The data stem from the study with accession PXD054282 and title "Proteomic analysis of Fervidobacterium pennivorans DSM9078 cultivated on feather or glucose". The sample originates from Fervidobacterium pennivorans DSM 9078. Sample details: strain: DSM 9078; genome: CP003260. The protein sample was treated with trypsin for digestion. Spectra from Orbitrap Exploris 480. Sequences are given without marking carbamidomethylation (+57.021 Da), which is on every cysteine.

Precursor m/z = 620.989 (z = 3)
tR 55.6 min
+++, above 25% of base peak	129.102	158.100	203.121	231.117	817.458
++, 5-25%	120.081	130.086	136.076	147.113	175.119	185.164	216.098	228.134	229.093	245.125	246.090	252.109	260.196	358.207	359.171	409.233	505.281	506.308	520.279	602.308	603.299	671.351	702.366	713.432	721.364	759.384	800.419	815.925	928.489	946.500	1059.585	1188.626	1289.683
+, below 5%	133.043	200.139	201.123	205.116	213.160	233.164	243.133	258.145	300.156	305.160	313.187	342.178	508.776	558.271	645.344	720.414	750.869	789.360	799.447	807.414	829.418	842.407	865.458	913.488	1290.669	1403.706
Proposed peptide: MVLNNTELEPSKNMLK, almost certain
Mods: none
Elemental formula: C79H137N21O26S2
Calculated monoisotopic mass: 1859.9485 Da
Explained intensity: 67%
Backbone bonds with an ion: 12 of 15
Source protein: Monosaccharide ABC transporter ATP-binding protein, CUT2 family (Ferpe_0156, H9U9W6)
Organism: Fervidobacterium pennivorans
Observed mass: 1859.945 Da
Residues the ladder does not order: P10-K12, N13-M14
Peaks accounted for: 203.121 (a2); 817.458 (y7); 231.117 (b2); 129.102 (y1-H2O); 147.113 (y1); 246.090 (int NM); 946.500 (y8); 1059.585 (y9); 815.925 (y14^2); 228.134 (int LN); 759.384 (y13^2); 130.086 (y1-NH3); 1188.626 (y10); 671.351 (int PSKNML); 229.093 (int NN); 409.233 (y7^2); 185.164 (int VL-CO); 216.098 (int NT); 928.489 (y8-H2O); 1289.683 (y11); 260.196 (y2); 702.366 (y12^2); 505.281 (y4); 750.869 (y13-NH3^2); 799.447 (y7-H2O); 558.271 (int PSKNM); 807.414 (y14-NH3^2); 645.344 (y11^2); 313.187 (int PSK); 200.139 (int LN-CO); 213.160 (int VL); 865.458 (y15^2); 243.133 (int EL); 1403.706 (y12); 342.178 (int LNN)